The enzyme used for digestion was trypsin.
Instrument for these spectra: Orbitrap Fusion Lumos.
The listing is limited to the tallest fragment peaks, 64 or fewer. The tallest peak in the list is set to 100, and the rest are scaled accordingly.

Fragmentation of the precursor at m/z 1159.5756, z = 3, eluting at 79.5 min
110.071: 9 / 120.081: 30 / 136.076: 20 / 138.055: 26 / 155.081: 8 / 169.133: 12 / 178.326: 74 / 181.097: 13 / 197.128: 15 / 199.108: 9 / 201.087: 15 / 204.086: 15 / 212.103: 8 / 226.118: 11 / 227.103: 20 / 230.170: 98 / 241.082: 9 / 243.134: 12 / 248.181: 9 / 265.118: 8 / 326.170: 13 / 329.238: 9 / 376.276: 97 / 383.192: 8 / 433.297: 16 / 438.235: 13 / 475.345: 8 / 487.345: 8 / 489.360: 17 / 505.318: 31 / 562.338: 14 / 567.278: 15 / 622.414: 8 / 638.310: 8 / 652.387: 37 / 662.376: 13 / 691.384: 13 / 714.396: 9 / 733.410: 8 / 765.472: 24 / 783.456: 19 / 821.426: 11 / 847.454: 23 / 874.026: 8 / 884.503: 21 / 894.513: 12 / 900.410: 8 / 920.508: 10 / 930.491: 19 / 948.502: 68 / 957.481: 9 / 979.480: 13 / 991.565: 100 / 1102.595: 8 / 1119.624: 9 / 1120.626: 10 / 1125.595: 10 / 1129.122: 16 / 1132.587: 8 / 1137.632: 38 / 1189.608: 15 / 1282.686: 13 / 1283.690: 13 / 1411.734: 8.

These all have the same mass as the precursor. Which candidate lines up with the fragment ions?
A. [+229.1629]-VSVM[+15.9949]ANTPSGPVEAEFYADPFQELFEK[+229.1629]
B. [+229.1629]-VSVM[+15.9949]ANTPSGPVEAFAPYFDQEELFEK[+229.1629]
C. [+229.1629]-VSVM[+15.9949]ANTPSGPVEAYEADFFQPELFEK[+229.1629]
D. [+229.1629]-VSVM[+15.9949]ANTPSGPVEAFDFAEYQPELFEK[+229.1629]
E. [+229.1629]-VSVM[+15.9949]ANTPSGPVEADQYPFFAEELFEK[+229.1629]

Option D. The matched b and y ions number 12 for A, 12 for B, 14 for C, 16 for D and 12 for E.

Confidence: 90%
Peak assignments: 120.081 immonium F, 136.076 immonium Y, 155.081 int. GP, 169.133 int. PV-CO, 181.097 int. TP-H2O, 197.128 int. PV, 199.108 int. TP, 201.087 int. EA, 226.118 int. QP, 227.103 int. PE, 230.170 tag ion, 243.134 int. EL, 326.170 int. PVE, 329.238 b1, 376.276 y1, 383.192 int. GPVE, 438.235 int. PSGPV, 487.345 a3, 505.318 y2, 567.278 int. PSGPVE, 652.387 y3, 662.376 b4, 733.410 b5, 765.472 y4, 783.456 b6-CH4SO, 847.454 b6, 884.503 b7-CH4SO, 894.513 y5, 920.508 a7, 930.491 b7-H2O, 948.502 b7, 991.565 y6, 1102.595 y7-NH3, 1119.624 y7, 1120.626 y7 isotope, 1132.587 b9, 1189.608 b10, 1282.686 y8, 1283.690 y8 isotope, 1411.734 y9